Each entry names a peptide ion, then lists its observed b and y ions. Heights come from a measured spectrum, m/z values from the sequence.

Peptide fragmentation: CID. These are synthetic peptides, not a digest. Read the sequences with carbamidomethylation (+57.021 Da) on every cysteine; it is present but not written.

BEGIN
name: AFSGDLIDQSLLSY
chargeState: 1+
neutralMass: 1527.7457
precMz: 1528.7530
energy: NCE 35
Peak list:
478.193/1 [b5] 591.277/4 [b6] 704.361/12 [b7] 710.372/5 [y6] 819.388/8 [b8] 825.399/7 [y7]
938.483/4 [y8] 947.447/16 [b9] 1034.479/19 [b10] 1051.567/4 [y9] 1147.563/45 [b11] 1223.615/2 [y11]
1260.647/100 [b12] 1310.647/6 [y12] 1347.679/71 [b13]
END

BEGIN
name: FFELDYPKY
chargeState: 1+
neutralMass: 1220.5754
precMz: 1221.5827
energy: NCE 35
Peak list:
407.229/54 [y3] 424.187/11 [b3] 537.271/13 [b4] 570.292/84 [y4] 652.298/38 [b5] 685.319/25 [y5]
798.403/61 [y6] 815.361/88 [b6] 912.414/21 [b7] 927.446/28 [y7] 1040.509/100 [b8] 1074.514/9 [y8]
END

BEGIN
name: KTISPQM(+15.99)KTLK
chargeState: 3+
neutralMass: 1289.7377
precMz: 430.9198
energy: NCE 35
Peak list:
147.113/3 [y1] 343.234/1 [b3] 361.245/3 [y3] 401.710/3 [b7²⁺] 474.763/15 [y8²⁺] 489.340/3 [y4]
531.305/26 [y9²⁺] 572.823/22 [b10²⁺] 581.829/100 [y10²⁺] 636.375/4 [y5] 861.486/1 [y7] 948.518/1 [y8]
END

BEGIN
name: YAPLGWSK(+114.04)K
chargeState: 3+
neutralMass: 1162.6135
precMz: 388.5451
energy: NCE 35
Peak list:
235.108/18 [b2] 238.645/1 [y3²⁺] 332.160/2 [b3] 360.195/1 [y5²⁺] 465.264/100 [y7²⁺] 476.283/4 [y3]
500.782/3 [y8²⁺] 502.266/2 [b5] 509.261/1 [b8²⁺] 719.383/1 [y5]
END

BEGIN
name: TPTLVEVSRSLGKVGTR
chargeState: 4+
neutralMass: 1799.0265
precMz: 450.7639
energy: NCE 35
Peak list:
187.455/3 [y5³⁺] 199.108/10 [b2] 216.632/5 [y4²⁺] 333.188/10 [y3] 387.235/12 [y11³⁺] 413.239/1 [b4]
430.249/8 [y12³⁺] 432.257/7 [y4] 463.272/45 [y13³⁺] 489.956/4 [b14³⁺] 500.967/33 [y14³⁺] 512.308/2 [b5]
530.815/3 [y10²⁺] 534.649/100 [y15³⁺] 542.646/2 [b16³⁺] 567.000/34 [y16³⁺] 580.349/12 [y11²⁺] 617.373/1 [y6]
620.848/1 [b12²⁺] 641.350/2 [b6] 644.870/7 [y12²⁺] 684.896/4 [b13²⁺] 694.404/14 [y13²⁺] 750.946/3 [y14²⁺]
END

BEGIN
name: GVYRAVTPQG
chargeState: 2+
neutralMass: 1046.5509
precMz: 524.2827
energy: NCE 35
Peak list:
204.098/3 [y2] 301.151/81 [y3] 402.198/71 [y4] 422.737/2 [b8²⁺] 446.238/4 [y8²⁺] 476.262/2 [b4]
486.767/56 [b9²⁺] 501.267/2 [y5] 547.299/2 [b5] 572.304/1 [y6] 646.367/77 [b6] 728.405/1 [y7]
747.415/100 [b7] 891.468/2 [y8]
END

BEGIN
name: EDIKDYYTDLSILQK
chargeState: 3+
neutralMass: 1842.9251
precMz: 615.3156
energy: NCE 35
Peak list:
245.077/2 [b2] 275.171/8 [y2] 351.231/8 [y6²⁺] 388.255/22 [y3] 408.745/10 [y7²⁺] 459.269/27 [y8²⁺]
464.208/5 [b7²⁺] 501.340/35 [y4] 514.732/15 [b8²⁺] 540.800/8 [y9²⁺] 572.246/35 [b9²⁺] 588.372/100 [y5]
601.283/8 [b5] 628.788/10 [b10²⁺] 672.304/20 [b11²⁺] 701.456/32 [y6] 728.846/5 [b12²⁺] 743.893/2 [y12²⁺]
764.346/5 [b6] 785.388/15 [b13²⁺] 800.435/10 [y13²⁺] 816.483/43 [y7] 849.417/32 [b14²⁺] 917.530/18 [y8]
927.409/12 [b7] 1028.457/5 [b8] 1143.484/10 [b9]
END

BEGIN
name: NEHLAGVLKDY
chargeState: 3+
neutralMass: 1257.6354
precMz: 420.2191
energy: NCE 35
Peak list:
182.081/5 [y1] 244.093/2 [b2] 247.622/1 [b4²⁺] 269.647/34 [y4²⁺] 283.140/12 [b5²⁺] 297.108/4 [y2]
311.651/2 [b6²⁺] 319.181/10 [y5²⁺] 347.692/88 [y6²⁺] 361.185/27 [b7²⁺] 381.152/3 [b3] 383.211/4 [y7²⁺]
425.203/8 [y3] 481.775/2 [b9²⁺] 494.236/4 [b4] 508.282/14 [y9²⁺] 538.287/100 [y4] 539.288/35 [b10²⁺]
565.273/13 [b5] 572.803/11 [y10²⁺] 622.294/17 [b6] 637.356/4 [y5] 694.377/17 [y6] 721.363/10 [b7]
END

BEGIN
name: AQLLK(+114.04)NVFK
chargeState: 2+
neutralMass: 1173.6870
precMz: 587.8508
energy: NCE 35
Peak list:
200.103/39 [b2] 294.181/21 [y2] 313.187/41 [b3] 393.250/5 [y3] 426.271/14 [b4] 431.761/3 [y6²⁺]
488.303/53 [y7²⁺] 507.293/42 [y4] 552.332/6 [y8²⁺] 668.409/24 [b5] 749.430/80 [y5] 782.452/3 [b6]
862.515/81 [y6] 881.520/25 [b7] 975.599/100 [y7] 1028.589/23 [b8]
END

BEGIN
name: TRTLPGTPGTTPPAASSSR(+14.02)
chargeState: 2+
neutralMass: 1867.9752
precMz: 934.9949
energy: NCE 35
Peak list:
359.204/8 [b3] 363.199/2 [y3] 444.233/9 [y9²⁺] 450.231/4 [y4] 472.288/16 [b4] 494.757/2 [y10²⁺]
521.268/2 [y5] 569.341/4 [b5] 571.794/9 [y12²⁺] 592.305/2 [y6] 622.318/2 [y13²⁺] 626.362/8 [b6]
639.346/3 [b13²⁺] 674.865/2 [b14²⁺] 689.358/6 [y7] 699.355/26 [y15²⁺] 710.383/12 [b15²⁺] 727.410/42 [b7]
753.899/1 [b16²⁺] 786.410/82 [y8] 797.415/5 [b17²⁺] 806.420/4 [y17²⁺] 824.462/2 [b8] 840.931/3 [b18²⁺]
881.484/6 [b9] 884.471/3 [y18²⁺] 887.458/16 [y9] 982.532/9 [b10] 988.506/7 [y10] 1045.527/7 [y11]
1083.579/78 [b11] 1142.580/100 [y12] 1243.628/12 [y13] 1300.649/7 [y14] 1348.722/14 [b14] 1397.702/52 [y15]
1419.759/15 [b15] 1506.791/4 [b16] 1510.786/10 [y16] 1593.823/11 [b17] 1611.834/14 [y17] 1680.855/14 [b18]
END

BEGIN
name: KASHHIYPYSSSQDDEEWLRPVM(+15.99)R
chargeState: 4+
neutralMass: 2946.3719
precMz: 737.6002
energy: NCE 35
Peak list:
337.692/5 [y5²⁺] 411.213/2 [y9³⁺] 419.222/15 [b7²⁺] 424.230/2 [b4] 453.554/2 [b12³⁺] 467.748/8 [b8²⁺]
487.274/3 [y7²⁺] 487.898/1 [y11³⁺] 496.241/2 [b13³⁺] 518.276/2 [y4] 530.584/3 [y12³⁺] 534.583/2 [b14³⁺]
549.280/12 [b9²⁺] 551.795/3 [y8²⁺] 559.595/3 [y13³⁺] 561.289/9 [b5] 572.925/3 [b15³⁺] 588.605/4 [y14³⁺]
592.796/8 [b10²⁺] 616.316/13 [y9²⁺] 617.616/2 [y15³⁺] 636.312/8 [b11²⁺] 658.954/7 [b17³⁺] 671.971/3 [y16³⁺]
673.830/14 [y10²⁺] 674.373/23 [b6] 679.828/12 [b12²⁺] 704.321/100 [y17³⁺] 731.343/2 [y11²⁺] 743.857/2 [b13²⁺]
758.676/20 [y18³⁺] 787.461/8 [y6] 795.372/11 [y12²⁺] 796.371/5 [y19³⁺] 801.371/4 [b14²⁺] 810.708/2 [b20³⁺]
837.437/32 [b7] 838.888/21 [y13²⁺] 842.057/5 [y20³⁺] 843.059/4 [b21³⁺] 858.884/5 [b15²⁺] 876.082/3 [b22³⁺]
882.404/23 [y14²⁺] 887.743/3 [y21³⁺] 916.754/14 [y22³⁺] 923.406/4 [b16²⁺] 925.094/4 [b23³⁺] 925.921/41 [y15²⁺]
934.489/5 [b8] 940.433/12 [y23³⁺] 973.540/2 [y7] 987.927/9 [b17²⁺] 1007.452/12 [y16²⁺] 1055.979/46 [y17²⁺]
1097.553/1 [b9] 1137.509/12 [y18²⁺] 1184.585/1 [b10] 1231.625/1 [y9]
END

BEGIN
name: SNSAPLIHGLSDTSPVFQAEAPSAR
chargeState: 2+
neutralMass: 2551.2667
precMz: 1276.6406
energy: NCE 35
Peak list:
430.241/15 [y4] 501.278/26 [y5] 570.288/2 [b6] 630.321/7 [y6] 647.325/1 [b13²⁺] 683.372/5 [b7]
701.358/16 [y7] 820.431/21 [b8] 829.416/12 [y8] 877.453/9 [b9] 926.465/7 [b18²⁺] 935.458/16 [y18²⁺]
976.485/23 [y9] 990.537/20 [b10] 992.000/18 [y19²⁺] 1048.542/1 [y20²⁺] 1075.553/3 [y10] 1077.569/7 [b11]
1097.069/100 [y21²⁺] 1132.587/15 [y22²⁺] 1154.066/2 [b23²⁺] 1172.606/59 [y11] 1176.103/11 [y23²⁺] 1192.596/42 [b12]
1233.125/3 [y24²⁺] 1259.638/27 [y12] 1293.643/5 [b13] 1360.686/80 [y13] 1380.675/13 [b14] 1475.713/19 [y14]
1477.728/5 [b15] 1562.745/47 [y15] 1576.797/9 [b16] 1675.829/15 [y16] 1723.865/6 [b17] 1732.850/82 [y17]
1851.924/11 [b18] 1869.909/60 [y18] 1922.961/4 [b19] 1982.993/7 [y19]
END

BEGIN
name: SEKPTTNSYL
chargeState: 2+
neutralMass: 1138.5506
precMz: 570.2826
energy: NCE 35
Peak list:
217.082/18 [b2] 295.165/38 [y2] 345.177/39 [b3] 379.688/3 [b7²⁺] 382.197/11 [y3] 423.204/11 [b8²⁺]
442.230/1 [b4] 462.245/1 [y8²⁺] 496.240/80 [y4] 504.735/100 [b9²⁺] 526.767/1 [y9²⁺] 543.277/36 [b5]
597.288/8 [y5] 644.325/20 [b6] 698.336/1 [y6] 758.368/34 [b7] 795.388/91 [y7] 845.400/88 [b8]
923.483/53 [y8] 1008.463/59 [b9]
END

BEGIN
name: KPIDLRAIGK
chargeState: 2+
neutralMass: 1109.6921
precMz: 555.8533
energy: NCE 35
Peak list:
204.134/3 [y2] 226.155/4 [b2] 272.682/4 [y5²⁺] 317.218/1 [y3] 339.239/3 [b3] 386.737/1 [y7²⁺]
388.255/2 [y4] 397.748/1 [b7²⁺] 443.279/3 [y8²⁺] 454.266/23 [b4] 482.801/13 [b9²⁺] 491.806/100 [y9²⁺]
544.357/2 [y5] 567.350/1 [b5] 657.441/28 [y6] 723.451/2 [b6] 772.468/16 [y7] 794.488/1 [b7]
885.552/15 [y8] 907.572/7 [b8] 964.594/5 [b9] 982.604/36 [y9]
END